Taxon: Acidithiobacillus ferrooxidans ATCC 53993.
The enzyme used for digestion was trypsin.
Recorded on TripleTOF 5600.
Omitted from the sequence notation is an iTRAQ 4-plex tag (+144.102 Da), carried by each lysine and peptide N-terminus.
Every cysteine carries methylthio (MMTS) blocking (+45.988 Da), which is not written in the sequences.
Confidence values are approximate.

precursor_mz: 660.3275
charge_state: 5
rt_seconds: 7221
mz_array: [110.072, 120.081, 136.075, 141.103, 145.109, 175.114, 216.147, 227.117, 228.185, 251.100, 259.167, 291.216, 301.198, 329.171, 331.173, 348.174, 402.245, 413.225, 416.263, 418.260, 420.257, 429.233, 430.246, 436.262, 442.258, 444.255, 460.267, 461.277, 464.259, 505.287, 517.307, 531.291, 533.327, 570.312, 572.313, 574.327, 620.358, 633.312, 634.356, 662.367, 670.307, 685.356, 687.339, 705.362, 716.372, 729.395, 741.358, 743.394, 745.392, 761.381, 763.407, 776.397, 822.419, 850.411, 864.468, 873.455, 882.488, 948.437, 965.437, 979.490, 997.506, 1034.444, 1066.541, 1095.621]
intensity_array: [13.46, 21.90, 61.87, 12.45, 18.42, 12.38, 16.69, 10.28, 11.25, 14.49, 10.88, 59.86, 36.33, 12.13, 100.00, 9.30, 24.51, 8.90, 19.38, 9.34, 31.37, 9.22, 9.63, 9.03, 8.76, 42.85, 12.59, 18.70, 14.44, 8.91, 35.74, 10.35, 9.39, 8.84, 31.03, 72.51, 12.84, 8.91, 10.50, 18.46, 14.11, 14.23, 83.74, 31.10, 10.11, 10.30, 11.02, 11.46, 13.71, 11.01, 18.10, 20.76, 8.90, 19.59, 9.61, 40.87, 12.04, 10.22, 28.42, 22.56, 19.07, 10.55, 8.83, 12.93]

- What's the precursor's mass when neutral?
  3296.601 Da [(m/z − 1.00728) × 5].

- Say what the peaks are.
  * 291.22 = y1
* 420.26 = y2
* 517.31 = y3
* 574.33 = y4
* 705.36 = y5
* 776.40 = y6
* 873.46 = y7
* 216.15 = b1
* 331.17 = b2
* 444.26 = b3
* 572.31 = b4
* 687.34 = b5
* 850.41 = b6
* 761.38 = b11²⁺
* 402.25 = y2-H2O
* 670.31 = b5-NH3
* 1034.44 = b8-NH3
* 416.26 = a3
* 251.10 = int SY
* 436.26 = int KY
* 763.41 = int PKYET
* 120.08 = immonium F
* 136.08 = immonium Y
* 145.11 = cleaved tag

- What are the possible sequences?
  ADIQDYNSTPKYETFSYLPAMGPEK [0.99]

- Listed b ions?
  b1, b2, b3, b4, b5, b6 and b11.

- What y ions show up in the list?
  y1, y2, y3, y4, y5, y6 and y7.